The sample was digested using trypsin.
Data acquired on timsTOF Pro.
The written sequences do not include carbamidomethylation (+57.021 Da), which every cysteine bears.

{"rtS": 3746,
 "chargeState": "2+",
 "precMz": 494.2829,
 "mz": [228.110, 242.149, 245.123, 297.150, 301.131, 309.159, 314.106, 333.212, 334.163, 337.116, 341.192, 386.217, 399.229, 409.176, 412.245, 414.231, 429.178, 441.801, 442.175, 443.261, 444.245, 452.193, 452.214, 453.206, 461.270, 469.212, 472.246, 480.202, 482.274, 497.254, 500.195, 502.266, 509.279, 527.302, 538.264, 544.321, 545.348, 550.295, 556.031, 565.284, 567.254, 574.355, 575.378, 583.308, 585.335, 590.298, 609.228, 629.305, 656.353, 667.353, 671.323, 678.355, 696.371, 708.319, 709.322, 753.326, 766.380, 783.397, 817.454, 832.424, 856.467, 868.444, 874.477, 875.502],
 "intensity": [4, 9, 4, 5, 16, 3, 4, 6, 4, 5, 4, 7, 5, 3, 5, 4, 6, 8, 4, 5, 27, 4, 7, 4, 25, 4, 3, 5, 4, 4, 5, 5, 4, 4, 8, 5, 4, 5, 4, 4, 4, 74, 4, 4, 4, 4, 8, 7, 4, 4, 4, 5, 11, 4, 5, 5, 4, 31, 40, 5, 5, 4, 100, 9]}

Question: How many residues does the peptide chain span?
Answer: It has 9 residues.

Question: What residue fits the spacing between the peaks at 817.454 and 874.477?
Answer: Gap 57.023: glycine (G), residue mass 57.021.

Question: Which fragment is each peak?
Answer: 333.212 is y3 +SVK, 461.270 is y4 +Q, 574.355 is y5 +L, 817.454 is y7 +GW, 874.477 is y8 +G, 527.302 is b5, 443.261 is y4-H2O, 444.245 is y4-NH3, 856.467 is y8-H2O, 242.149 is int. LQ, 301.131 is int. GGW

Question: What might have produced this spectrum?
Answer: LGGWLQSVK (99%)